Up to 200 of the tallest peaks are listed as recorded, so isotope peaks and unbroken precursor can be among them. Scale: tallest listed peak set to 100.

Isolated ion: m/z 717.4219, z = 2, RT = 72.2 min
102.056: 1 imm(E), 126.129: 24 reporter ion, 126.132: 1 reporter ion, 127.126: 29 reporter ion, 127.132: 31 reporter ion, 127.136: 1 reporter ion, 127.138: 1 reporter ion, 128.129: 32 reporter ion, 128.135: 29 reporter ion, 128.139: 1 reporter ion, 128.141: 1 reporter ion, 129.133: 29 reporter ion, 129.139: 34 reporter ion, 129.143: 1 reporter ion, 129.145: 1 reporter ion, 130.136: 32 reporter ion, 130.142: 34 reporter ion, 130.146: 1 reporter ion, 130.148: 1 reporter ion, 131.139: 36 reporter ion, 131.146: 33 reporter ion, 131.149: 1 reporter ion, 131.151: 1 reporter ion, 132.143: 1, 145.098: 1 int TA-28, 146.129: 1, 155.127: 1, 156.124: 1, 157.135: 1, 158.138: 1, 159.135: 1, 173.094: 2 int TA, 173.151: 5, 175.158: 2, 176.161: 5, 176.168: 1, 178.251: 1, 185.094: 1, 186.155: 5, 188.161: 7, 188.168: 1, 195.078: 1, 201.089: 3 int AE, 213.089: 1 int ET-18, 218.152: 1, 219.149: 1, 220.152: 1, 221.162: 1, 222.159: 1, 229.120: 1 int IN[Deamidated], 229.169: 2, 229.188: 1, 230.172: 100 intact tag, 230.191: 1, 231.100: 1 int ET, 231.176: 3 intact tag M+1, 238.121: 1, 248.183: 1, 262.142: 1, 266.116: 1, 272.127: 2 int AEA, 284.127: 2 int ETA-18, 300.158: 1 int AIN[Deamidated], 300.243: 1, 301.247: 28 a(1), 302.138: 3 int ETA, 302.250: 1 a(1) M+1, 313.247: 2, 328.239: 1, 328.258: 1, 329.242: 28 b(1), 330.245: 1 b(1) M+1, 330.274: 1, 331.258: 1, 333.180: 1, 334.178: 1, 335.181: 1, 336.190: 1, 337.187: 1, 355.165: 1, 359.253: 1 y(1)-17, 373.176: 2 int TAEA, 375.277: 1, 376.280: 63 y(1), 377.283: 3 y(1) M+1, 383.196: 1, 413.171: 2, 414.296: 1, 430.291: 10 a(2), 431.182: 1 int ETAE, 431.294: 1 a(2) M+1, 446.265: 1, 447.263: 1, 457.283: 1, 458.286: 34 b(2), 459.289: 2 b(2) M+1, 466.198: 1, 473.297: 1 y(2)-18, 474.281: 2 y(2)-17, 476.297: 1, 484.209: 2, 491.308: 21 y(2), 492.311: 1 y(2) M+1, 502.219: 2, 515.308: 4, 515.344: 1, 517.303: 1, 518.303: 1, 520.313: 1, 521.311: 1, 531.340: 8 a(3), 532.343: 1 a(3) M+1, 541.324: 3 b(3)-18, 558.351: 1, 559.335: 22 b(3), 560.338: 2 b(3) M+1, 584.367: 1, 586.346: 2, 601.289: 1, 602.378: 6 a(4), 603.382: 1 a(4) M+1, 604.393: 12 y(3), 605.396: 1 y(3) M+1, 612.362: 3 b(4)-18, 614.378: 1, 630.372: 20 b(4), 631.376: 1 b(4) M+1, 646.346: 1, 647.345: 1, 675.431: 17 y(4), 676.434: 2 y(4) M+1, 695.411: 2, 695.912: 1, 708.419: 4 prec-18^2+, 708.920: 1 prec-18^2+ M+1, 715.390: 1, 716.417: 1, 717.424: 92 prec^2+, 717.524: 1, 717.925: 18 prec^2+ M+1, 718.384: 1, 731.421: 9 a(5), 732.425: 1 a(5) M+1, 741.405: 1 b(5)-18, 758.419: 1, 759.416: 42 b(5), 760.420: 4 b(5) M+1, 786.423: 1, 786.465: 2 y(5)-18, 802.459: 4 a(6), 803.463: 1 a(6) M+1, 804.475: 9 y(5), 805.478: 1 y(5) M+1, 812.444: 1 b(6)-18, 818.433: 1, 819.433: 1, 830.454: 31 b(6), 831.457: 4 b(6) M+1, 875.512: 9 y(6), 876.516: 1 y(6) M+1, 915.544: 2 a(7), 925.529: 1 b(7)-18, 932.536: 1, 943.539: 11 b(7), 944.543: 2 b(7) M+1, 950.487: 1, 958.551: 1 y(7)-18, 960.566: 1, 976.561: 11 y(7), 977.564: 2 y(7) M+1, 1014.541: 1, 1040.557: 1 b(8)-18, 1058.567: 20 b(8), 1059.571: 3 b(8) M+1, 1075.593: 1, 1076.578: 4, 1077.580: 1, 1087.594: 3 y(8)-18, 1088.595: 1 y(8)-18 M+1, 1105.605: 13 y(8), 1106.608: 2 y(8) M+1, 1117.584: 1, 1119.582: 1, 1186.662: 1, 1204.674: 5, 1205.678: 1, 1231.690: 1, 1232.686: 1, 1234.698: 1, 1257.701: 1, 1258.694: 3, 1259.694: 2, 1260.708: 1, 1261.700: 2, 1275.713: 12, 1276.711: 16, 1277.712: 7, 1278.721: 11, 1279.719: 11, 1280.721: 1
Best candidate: [TMT6plex]-VETAEAIN[Deamidated]K[TMT6plex]
Probability: 0.99
Calculated mass: 1432.8179 Da
Bonds covered: 8 of 8
From protein: Putative cell wall binding repeat 2-containing protein (Dhaf_4483, B8FWI6)
Protein's organism: Desulfitobacterium hafniense
Stretches of unproven order: none

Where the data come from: Derived from Desulfitobacterium hafniense DCB-2. Recorded for this sample: strain: DCB-2; material: cells; extract: OFF-Gel peptide fraction; fraction: 01. The protease used was trypsin. MS2 spectra: HCD, acquired on Orbitrap Fusion Lumos.